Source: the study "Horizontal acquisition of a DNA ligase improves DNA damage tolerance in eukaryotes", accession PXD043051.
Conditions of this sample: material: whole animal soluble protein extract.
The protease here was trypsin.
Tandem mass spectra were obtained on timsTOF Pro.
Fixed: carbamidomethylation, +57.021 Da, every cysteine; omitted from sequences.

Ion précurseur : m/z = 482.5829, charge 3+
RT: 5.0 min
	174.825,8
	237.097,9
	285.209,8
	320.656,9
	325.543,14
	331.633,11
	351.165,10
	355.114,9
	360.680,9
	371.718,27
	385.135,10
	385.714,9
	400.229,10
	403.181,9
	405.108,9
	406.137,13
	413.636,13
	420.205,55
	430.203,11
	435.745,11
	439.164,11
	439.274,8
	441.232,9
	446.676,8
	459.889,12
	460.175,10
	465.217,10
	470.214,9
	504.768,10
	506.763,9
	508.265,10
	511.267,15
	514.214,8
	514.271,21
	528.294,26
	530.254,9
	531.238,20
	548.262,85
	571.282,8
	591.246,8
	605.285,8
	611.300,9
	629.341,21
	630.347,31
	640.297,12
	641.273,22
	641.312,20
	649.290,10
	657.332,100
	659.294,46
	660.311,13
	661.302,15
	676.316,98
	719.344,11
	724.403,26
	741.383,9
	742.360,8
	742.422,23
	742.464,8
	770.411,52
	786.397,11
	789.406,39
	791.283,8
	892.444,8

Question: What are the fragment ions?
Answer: 420.205 y4, 548.262 y5 +Q, 676.316 y6 +Q, 789.406 y7 +I, 285.209 b2 +RK, 400.229 b3 +D, 528.294 b4 +Q, 657.332 b5 +E, 770.411 b6 +I, 385.714 b6 2+, 403.181 y4-NH3, 531.238 y5-NH3, 659.294 y6-NH3, 511.267 b4-NH3, 640.297 b5-NH3, 320.656 b5-NH3 2+, 441.232 b7-NH3 2+, 504.768 b8-H2O 2+, 629.341 a5, 742.422 a6

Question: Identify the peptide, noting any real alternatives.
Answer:
1. RKDQEIQQMGGR (high)

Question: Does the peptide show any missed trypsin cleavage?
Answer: Missed cleavages: 2; C-terminal to R1 and K2.

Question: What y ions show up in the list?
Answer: y4, y5, y6 and y7.

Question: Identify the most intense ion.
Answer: The peak at m/z 657.332 belongs to b5, i.e. the first 5 residues (RKDQE), charge 1+.

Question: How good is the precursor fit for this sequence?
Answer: Calculated m/z: 482.5808; error: +4.4 ppm.